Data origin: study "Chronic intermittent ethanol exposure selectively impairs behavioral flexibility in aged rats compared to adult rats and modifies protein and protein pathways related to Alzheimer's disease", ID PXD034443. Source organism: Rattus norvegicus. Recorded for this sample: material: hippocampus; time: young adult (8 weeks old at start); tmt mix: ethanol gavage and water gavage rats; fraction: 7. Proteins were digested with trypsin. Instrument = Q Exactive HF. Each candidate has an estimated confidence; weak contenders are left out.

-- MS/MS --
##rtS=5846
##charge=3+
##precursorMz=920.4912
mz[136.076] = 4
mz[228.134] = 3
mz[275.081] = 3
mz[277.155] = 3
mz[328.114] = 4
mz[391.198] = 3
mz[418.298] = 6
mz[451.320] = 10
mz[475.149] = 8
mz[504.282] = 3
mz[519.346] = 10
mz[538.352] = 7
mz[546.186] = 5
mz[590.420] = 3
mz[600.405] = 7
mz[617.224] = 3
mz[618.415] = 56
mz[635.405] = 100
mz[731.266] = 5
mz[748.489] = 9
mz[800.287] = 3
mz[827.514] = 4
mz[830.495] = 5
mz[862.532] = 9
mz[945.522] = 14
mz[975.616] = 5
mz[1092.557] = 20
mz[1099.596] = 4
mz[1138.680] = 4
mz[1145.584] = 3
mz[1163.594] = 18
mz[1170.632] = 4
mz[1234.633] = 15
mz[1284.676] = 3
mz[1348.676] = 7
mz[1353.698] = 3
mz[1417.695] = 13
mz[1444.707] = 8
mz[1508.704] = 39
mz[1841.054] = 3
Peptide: [TMTpro]-LTVPDDM[Oxidation]AANC[Carbamidomethyl]IYLNIPSK[TMTpro]
How sure: very strong
PTMs: a TMTpro tag on the N-terminus, oxidation on M7, carbamidomethylation on C11 and a TMTpro tag on K19 | Calculated mass: 2758.4531 Da | Matched intensity: 93% | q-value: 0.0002 | From protein: N(G),N(G)-dimethylarginine dimethylaminohydrolase 1 (Ddah1, O08557) | Residues: 212-230 | Protein's organism: Rattus norvegicus | Precursor neutral mass: 2758.452 Da | Order not shown by the fragments: P4-D5
Peaks accounted for:
136.076  imm. Y
228.134  internal LN
275.081  internal NC[Carbamidomethyl]
277.155  internal IY
328.114  internal PDD
391.198  internal YLN
418.298  b_1
451.320  y_1
475.149  internal PDDM[Oxidation]
504.282  internal IYLN
519.346  b_2
538.352  y_2
546.186  internal PDDM[Oxidation]A
590.420  a_3
600.405  b_3-H2O
617.224  internal PDDM[Oxidation]AA
618.415  b_3
635.405  y_3
748.489  y_4
830.495  b_5
862.532  y_5
945.522  b_6
975.616  y_6
1092.557  b_7
1099.596  b_8-CH4SO
1138.680  y_7
1145.584  b_8-H2O
1163.594  b_8
1170.632  b_9-CH4SO
1234.633  b_9
1284.676  b_10-CH4SO
1348.676  b_10
1444.707  b_11-CH4SO
1508.704  b_11